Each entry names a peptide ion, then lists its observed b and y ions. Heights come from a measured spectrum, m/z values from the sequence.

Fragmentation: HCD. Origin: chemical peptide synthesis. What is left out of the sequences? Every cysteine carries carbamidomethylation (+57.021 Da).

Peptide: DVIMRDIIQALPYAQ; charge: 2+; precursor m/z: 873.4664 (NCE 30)
* 1599.856=1 [b_14]
* 1528.819=2 [b_13]
* 1268.703=53 [b_11]
* 1155.619=17 [b_10]
* 1084.582=6 [b_9]
* 956.523=8 [b_8]
* 843.439=5 [b_7]
* 730.355=3 [b_6]
* 615.328=2 [b_5]
* 591.314=8 [y_5]
* 578.313=10 [b_10^2+]
* 542.795=8 [b_9^2+]
* 478.765=2 [b_8^2+]
* 478.230=100 [y_4]
* 381.177=7 [y_3]
* 328.187=2 [b_3]
* 218.114=37 [y_2]
* 215.103=2 [b_2]
* 147.076=17 [y_1]

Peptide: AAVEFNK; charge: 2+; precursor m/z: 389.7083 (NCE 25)
* 707.372=24 [y_6]
* 636.335=100 [y_5]
* 537.267=68 [y_4]
* 408.224=40 [y_3]
* 371.193=2 [b_4]
* 354.190=3 [y_6^2+]
* 318.671=24 [y_5^2+]
* 261.156=17 [y_2]
* 242.150=8 [b_3]
* 147.113=6 [y_1]
* 143.081=52 [b_2]

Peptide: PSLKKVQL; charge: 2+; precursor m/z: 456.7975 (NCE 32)
* 815.535=100 [y_7]
* 781.493=7 [b_7]
* 728.503=58 [y_6]
* 653.434=27 [b_6]
* 615.419=86 [y_5]
* 554.366=18 [b_5]
* 487.324=61 [y_4]
* 426.271=16 [b_4]
* 408.271=66 [y_7^2+]
* 391.250=28 [b_7^2+]
* 364.755=14 [y_6^2+]
* 359.229=8 [y_3]
* 327.221=7 [b_6^2+]
* 308.213=5 [y_5^2+]
* 298.176=15 [b_3]
* 260.160=22 [y_2]
* 185.092=74 [b_2]
* 132.102=27 [y_1]

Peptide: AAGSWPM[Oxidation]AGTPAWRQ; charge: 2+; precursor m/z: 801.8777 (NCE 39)
* 1130.541=25 [y_10]
* 1033.488=9 [y_9]
* 886.453=69 [y_8]
* 815.416=51 [y_7]
* 758.394=18 [y_6]
* 657.347=100 [y_5]
* 565.774=11 [y_10^2+]
* 560.294=7 [y_4]
* 489.257=11 [y_3]
* 303.178=13 [y_2]
* 287.135=20 [b_4]
* 200.103=20 [b_3]
* 147.076=13 [y_1]
* 143.081=36 [b_2]

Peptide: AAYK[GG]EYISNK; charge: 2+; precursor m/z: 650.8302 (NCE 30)
* 1229.616=2 [y_9]
* 1158.579=24 [y_8]
* 1040.505=4 [b_8]
* 995.516=46 [y_7]
* 953.473=14 [b_7]
* 840.389=10 [b_6]
* 753.378=70 [y_6]
* 677.325=8 [b_5]
* 624.335=32 [y_5]
* 615.312=14 [y_9^2+]
* 579.793=100 [y_8^2+]
* 548.283=12 [b_4]
* 498.261=18 [y_7^2+]
* 477.240=6 [b_7^2+]
* 461.272=26 [y_4]
* 348.188=67 [y_3]
* 306.145=6 [b_3]
* 261.156=21 [y_2]
* 147.113=14 [y_1]
* 143.081=13 [b_2]